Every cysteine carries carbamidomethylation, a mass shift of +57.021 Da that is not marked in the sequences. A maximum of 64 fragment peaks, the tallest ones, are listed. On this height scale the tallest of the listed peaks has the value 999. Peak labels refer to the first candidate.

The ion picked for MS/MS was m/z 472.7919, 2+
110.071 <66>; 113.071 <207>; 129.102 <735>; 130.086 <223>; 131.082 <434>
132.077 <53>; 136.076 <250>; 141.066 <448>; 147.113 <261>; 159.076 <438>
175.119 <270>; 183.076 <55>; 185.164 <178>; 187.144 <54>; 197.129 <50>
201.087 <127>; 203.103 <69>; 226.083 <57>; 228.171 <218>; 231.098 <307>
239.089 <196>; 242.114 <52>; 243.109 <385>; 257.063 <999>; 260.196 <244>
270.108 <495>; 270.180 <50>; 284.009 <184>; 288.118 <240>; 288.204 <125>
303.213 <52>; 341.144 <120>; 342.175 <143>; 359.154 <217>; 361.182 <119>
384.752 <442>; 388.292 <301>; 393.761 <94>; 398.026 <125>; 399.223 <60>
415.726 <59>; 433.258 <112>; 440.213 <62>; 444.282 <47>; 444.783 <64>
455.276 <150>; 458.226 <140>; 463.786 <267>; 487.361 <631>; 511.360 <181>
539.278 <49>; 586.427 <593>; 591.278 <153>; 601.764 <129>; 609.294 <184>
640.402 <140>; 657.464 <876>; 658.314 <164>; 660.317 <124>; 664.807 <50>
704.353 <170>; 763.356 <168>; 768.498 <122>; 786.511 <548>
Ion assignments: y1 +K 147.113; y2 +I 260.196; y3 +K 388.292; y4 +V 487.361; y5 +V 586.427; y6 +A 657.464; y7 +E 786.511; y7^2+ 393.761; y8^2+ +T 444.282; b2 +GT 159.076; b3 +E 288.118; b4 +A 359.154; b5 +V 458.226; y1-H2O 129.102; y1-NH3 130.086; y7-H2O 768.498; y7-H2O^2+ 384.752; b2-H2O 141.066; b3-H2O 270.108; b4-H2O 341.144; b5-H2O 440.213; b6-H2O 539.278; a2 131.082; prec-H2O^2+ 463.786; internal-EA-H2O 183.076; internal-EA 201.087; internal-TE-CO 203.103; internal-VK 228.171; internal-TE 231.098; internal-AVV 270.180; internal-EAVV 399.223
Call: GTEAVVKIK, near certain, 99%
PTMs: none
Elemental formula: C42H77N11O13
Calculated monoisotopic mass: 943.5702 Da
Backbone bonds with an ion: 8 of 8
Residues whose order the peaks leave open: none

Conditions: The biological source of the sample is Homo sapiens. The proteins were cleaved with trypsin. Fragmentation mode: HCD.